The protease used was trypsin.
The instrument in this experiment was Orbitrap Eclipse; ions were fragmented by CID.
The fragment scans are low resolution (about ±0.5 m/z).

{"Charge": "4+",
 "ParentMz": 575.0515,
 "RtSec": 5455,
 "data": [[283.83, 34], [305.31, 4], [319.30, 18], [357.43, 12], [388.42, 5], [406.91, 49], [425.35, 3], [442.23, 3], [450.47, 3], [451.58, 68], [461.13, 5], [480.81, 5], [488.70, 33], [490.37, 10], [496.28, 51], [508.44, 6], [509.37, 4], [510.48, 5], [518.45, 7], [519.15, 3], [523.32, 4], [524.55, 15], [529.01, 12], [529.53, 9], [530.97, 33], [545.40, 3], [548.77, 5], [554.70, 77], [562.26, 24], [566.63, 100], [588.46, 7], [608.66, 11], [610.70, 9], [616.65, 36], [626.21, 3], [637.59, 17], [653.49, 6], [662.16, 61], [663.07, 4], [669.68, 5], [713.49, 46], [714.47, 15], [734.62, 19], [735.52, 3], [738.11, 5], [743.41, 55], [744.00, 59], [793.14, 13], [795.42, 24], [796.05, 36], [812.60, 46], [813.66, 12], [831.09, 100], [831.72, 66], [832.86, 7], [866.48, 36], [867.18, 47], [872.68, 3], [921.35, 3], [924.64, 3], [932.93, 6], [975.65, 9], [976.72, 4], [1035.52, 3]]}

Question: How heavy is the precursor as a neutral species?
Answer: Neutral mass = 4 × (m/z − 1.00728) = 2296.177 Da.

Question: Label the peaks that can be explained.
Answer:
451.58	y1
566.63	y2
637.59	y3
319.30	y3++
524.55	y7++
588.46	y8++
662.16	y9++
743.41	y10++
496.28	y10+++
793.14	y11++
713.49	b4
357.43	b4++
812.60	b5
975.65	b6
562.26	b7++
626.21	b8++
669.68	b9++
738.11	b10++
795.42	b11++
831.09	b12++
734.62	y10-H2O++
283.83	y2++ or b3++
866.48	b13++ or y12++
714.47	b4 isotope
813.66	b5 isotope
976.72	b6 isotope

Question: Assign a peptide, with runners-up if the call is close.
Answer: [TMTpro]-GFGFVYFQSHDAADK[TMTpro] (99%)

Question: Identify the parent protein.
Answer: Heterogeneous nuclear ribonucleoprotein A0 (Hnrnpa0, Q9CX86), residues 140 to 154.

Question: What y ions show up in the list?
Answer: y1, y2, y3, y7, y8, y9, y10 and y11.

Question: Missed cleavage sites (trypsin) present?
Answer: No missed sites.